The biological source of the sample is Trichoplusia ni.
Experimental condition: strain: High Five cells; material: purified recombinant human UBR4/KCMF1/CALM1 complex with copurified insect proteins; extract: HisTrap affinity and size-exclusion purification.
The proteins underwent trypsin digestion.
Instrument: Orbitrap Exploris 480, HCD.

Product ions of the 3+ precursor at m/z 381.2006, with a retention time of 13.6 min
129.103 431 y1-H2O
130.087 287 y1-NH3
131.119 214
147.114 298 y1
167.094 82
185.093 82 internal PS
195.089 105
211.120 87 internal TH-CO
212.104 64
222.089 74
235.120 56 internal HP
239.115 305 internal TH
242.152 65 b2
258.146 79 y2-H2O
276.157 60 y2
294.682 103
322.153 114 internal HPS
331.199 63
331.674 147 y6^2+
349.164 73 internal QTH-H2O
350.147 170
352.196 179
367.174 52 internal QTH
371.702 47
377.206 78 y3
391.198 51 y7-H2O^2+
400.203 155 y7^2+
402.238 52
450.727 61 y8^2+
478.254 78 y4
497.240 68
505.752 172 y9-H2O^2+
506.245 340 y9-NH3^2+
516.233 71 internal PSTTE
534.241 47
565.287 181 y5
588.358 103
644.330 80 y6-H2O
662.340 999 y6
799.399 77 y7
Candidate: LQTHPSTTEK - high, 99%
Molecular formula: C48H80N14O18
Mass error: +2.2 ppm
Bonds covered: 8 of 9
Order not shown by the fragments: L1-Q2